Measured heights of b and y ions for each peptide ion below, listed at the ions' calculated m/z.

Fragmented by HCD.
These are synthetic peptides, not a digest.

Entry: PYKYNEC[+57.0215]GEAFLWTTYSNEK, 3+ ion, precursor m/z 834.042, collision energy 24
147.113 4 y1
261.123 7 b2
276.155 3 y2
389.218 10 b3
390.198 7 y3
477.230 16 y4
506.713 2 b8²⁺
514.738 9 y8²⁺
552.282 3 b4
571.235 10 b9²⁺
606.753 27 b10²⁺
640.294 18 y5
680.287 27 b11²⁺
736.829 17 b12²⁺
741.341 41 y6
795.367 8 b6
829.869 10 b13²⁺
842.389 88 y7
880.393 4 b14²⁺
955.398 5 b7
1012.448 3 b16²⁺
1028.468 100 y8
1141.552 29 y9
1212.499 13 b10
1288.621 14 y10
1359.567 16 b11
1472.651 17 b12
1658.731 2 b13

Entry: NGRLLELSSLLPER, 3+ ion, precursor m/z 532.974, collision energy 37
172.072 1 b2
175.119 34 y1
201.111 6 y3²⁺
221.132 1 b4²⁺
257.653 2 y4²⁺
277.674 1 b5²⁺
304.162 5 y2
328.173 6 b3
342.195 6 b6²⁺
398.737 3 b7²⁺
401.214 100 y3
441.257 6 b4
442.253 3 b8²⁺
514.298 59 y4
554.341 17 b5
627.382 30 y5
683.383 90 b6
714.414 32 y6
741.936 1 y13²⁺
796.468 19 b7
801.446 33 y7
883.500 5 b8
914.531 5 y8
970.532 16 b9
1043.573 1 y9
1083.616 8 b10
1196.700 1 b11

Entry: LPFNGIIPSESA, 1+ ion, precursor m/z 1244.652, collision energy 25
472.255 3 b4
490.214 16 y5
529.277 11 b5
603.298 16 y6
642.361 42 b6
755.445 100 b7
852.498 2 b8
887.447 2 y9
939.530 2 b9
1068.572 10 b10
1131.568 2 y11
1155.604 4 b11